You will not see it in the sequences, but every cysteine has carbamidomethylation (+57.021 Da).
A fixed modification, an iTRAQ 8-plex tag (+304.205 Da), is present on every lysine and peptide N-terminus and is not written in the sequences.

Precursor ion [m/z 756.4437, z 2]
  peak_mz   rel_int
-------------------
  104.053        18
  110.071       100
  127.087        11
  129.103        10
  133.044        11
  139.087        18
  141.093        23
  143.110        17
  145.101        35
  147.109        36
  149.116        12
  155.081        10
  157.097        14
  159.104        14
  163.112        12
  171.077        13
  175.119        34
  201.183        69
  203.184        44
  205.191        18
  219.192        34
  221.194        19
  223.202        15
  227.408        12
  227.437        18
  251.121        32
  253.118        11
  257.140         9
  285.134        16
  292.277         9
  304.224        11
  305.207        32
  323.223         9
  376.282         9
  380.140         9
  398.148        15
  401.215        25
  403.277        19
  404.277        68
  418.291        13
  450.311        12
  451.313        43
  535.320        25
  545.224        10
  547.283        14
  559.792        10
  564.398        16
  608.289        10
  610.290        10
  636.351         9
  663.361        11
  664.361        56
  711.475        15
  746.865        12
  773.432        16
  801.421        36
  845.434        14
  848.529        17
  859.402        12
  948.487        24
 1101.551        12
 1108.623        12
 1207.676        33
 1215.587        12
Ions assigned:
m/z 451.313: y1
m/z 564.398: y2
m/z 711.475: y3
m/z 848.529: y4
m/z 1108.623: y6
m/z 404.277: b1
m/z 535.320: b2
m/z 664.361: b3
m/z 801.421: b4
m/z 401.215: b4(2+)
m/z 948.487: b5
m/z 376.282: a1
m/z 380.140: int. MEH-H2O
m/z 398.148: int. MEH
m/z 104.053: Imm-M
m/z 110.071: Imm-H
Proposed peptide: VMEHFIK, probability 99%
Mods: only the fixed ones
Elemental formula: C56[13C]14H114N16[15N]2O16S
Monoisotopic mass: 1510.8791 Da
Mass error: -4.2 ppm
Explained intensity: 36%
Bond coverage: 6 of 6
Order not fixed by the main ion series: none

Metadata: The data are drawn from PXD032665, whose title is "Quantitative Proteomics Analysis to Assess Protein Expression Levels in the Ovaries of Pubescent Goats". The analysed material came from Capra hircus. Sample details: strain: Anhui white goat; material: ovary; itraq mix: prepubertal and pubertal ovaries. The digestion used trypsin. The mass spectrometer was Q Exactive HF.